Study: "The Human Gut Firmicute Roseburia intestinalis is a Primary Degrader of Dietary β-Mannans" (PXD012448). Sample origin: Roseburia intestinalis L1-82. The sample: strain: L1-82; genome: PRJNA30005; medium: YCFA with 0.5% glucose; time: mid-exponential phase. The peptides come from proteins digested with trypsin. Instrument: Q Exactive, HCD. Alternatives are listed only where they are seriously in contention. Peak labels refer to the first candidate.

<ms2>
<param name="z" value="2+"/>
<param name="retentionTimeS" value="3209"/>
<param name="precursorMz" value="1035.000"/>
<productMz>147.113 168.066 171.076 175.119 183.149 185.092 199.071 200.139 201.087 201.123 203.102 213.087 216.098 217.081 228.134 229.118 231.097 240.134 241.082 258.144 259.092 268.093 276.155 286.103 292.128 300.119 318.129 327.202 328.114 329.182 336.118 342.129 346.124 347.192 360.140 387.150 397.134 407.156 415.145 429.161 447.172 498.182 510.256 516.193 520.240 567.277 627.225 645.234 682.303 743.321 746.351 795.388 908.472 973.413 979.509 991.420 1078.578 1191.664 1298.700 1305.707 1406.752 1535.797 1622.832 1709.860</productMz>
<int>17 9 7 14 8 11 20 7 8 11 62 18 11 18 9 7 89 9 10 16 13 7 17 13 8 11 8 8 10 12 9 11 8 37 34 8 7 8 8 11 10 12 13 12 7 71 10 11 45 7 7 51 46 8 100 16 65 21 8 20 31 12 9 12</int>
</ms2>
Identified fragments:
* 147.11 = y1
* 199.07 = int. ES-18
* 200.14 = int. NL-28
* 201.09 = int. AE
* 201.12 = int. LD-28
* 203.10 = a2
* 213.09 = b2-18
* 216.10 = int. TN
* 217.08 = int. ES
* 228.13 = int. NL
* 229.12 = int. LD
* 231.10 = b2
* 241.08 = int. EE-18
* 258.14 = y2-18
* 259.09 = int. EE
* 276.16 = y2
* 292.13 = int. GYA
* 300.12 = int. SET-18
* 318.13 = int. SET
* 327.20 = int. NLV
* 328.11 = int. EES-18
* 329.18 = y3-18
* 336.12 = int. DGY
* 342.13 = b3-18
* 346.12 = int. EES
* 347.19 = y3
* 360.14 = b3
* 407.16 = int. DGYA
* 429.16 = b4-18
* 447.17 = b4
* 510.26 = y4
* 516.19 = b5-18
* 567.28 = y5
* 645.23 = b6-18
* 682.30 = y6
* 795.39 = y7
* 908.47 = y8
* 973.41 = b9-18
* 979.51 = y9
* 991.42 = b9
* 1078.58 = y10
* 1191.66 = y11
* 1305.71 = y12
* 1406.75 = y13
* 1535.80 = y14
* 1622.83 = y15
* 1709.86 = y16
Possible identities: {"TEESSETNLVALLDGYAEK": 0.99}
Modifications: none; Matched intensity: 87%; Cleavages seen: 17 of 18; Source protein: Formate acetyltransferase (pflB, C7G8N9); Residues: 686-704; Taxon: Roseburia intestinalis; Observed mass: 2067.985 Da; Order not shown by the fragments: T1-E2